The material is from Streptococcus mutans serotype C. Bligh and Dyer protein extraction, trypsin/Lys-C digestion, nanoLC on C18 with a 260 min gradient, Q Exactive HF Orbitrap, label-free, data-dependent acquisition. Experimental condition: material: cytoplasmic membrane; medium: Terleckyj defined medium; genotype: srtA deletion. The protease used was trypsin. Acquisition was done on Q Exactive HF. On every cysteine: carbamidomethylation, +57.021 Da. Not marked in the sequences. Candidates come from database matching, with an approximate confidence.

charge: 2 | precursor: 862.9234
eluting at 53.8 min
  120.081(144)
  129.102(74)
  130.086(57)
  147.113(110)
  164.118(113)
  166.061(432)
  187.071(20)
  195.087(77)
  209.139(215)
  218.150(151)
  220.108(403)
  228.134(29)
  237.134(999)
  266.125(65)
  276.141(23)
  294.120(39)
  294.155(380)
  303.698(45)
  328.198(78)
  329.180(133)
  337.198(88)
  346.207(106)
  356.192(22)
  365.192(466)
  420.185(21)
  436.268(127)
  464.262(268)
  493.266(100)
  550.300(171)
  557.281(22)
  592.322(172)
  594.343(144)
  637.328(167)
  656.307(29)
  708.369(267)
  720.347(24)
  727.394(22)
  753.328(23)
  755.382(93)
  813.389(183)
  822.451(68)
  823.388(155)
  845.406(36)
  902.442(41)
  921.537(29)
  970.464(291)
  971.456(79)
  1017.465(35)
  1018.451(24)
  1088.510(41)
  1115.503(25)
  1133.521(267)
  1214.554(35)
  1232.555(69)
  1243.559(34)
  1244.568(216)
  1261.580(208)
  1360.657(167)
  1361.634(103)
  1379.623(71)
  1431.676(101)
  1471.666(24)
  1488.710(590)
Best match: VHGAVQYFDASGFQAK
Match probability: 99%
Mods: none
Elemental formula: C79H113N21O23
Mass error: +0.2 ppm
Bonds covered: 15 of 15
Residues whose order the peaks leave open: none
Peaks accounted for:
- immonium F, 120.08
- y1-H2O, 129.10
- y1-NH3, 130.09
- y1, 147.11
- int(DA), 187.07
- int(HG), 195.09
- a2, 209.14
- y2, 218.15
- int(VQ), 228.13
- b2, 237.13
- int(HGA), 266.13
- b3-H2O, 276.14
- b3, 294.16
- y3-H2O, 328.20
- y3-NH3, 329.18
- a4, 337.20
- y3, 346.21
- int(GAVQ), 356.19
- b4, 365.19
- int(SGFQ), 420.19
- a5, 436.27
- b5, 464.26
- y5, 550.30
- b6, 592.32
- y6, 637.33
- y7, 708.37
- b7, 755.38
- y15++, 813.39
- y8, 823.39
- b8, 902.44
- y9, 970.46
- b9, 1017.47
- b10, 1088.51
- y10-H2O, 1115.50
- y10, 1133.52
- b12-H2O, 1214.55
- b12, 1232.56
- y11-H2O, 1243.56
- y11-NH3, 1244.57
- y11, 1261.58
- y12, 1360.66
- b13-H2O, 1361.63
- b13, 1379.62
- y13, 1431.68
- y14-NH3, 1471.67
- y14, 1488.71